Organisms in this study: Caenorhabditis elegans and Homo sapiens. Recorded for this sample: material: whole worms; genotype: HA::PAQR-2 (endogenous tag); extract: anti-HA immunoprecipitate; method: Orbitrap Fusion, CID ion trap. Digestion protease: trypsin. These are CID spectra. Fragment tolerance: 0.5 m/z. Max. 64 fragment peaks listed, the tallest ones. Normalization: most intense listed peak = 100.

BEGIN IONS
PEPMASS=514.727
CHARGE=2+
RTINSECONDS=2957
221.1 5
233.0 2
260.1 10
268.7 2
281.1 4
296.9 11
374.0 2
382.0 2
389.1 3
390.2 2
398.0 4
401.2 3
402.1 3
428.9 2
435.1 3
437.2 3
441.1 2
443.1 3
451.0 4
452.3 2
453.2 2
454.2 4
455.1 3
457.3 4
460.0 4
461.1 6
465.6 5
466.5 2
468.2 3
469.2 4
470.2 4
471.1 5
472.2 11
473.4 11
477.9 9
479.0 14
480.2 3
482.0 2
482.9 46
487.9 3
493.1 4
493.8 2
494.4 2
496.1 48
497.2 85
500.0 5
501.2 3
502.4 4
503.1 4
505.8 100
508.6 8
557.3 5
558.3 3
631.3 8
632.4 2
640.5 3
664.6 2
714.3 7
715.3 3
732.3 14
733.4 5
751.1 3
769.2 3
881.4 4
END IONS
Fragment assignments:
505.8,precursor-H2O++
732.3,y6
296.9,b2
260.1,y2
631.3,y5
733.4,y6 iso1
881.4,y7
493.1,b4-H2O
398.0,b3
751.1,b6-H2O
389.1,y3
769.2,b6
632.4,y5 iso1
Shortlist:
1. M(+15.99)C(+45.99)TIEELK: near certain
Theoretical neutral mass: 1027.4388 Da; Explained intensity: 31%; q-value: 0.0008; Stretches of unproven order: I4-E5, L7-K8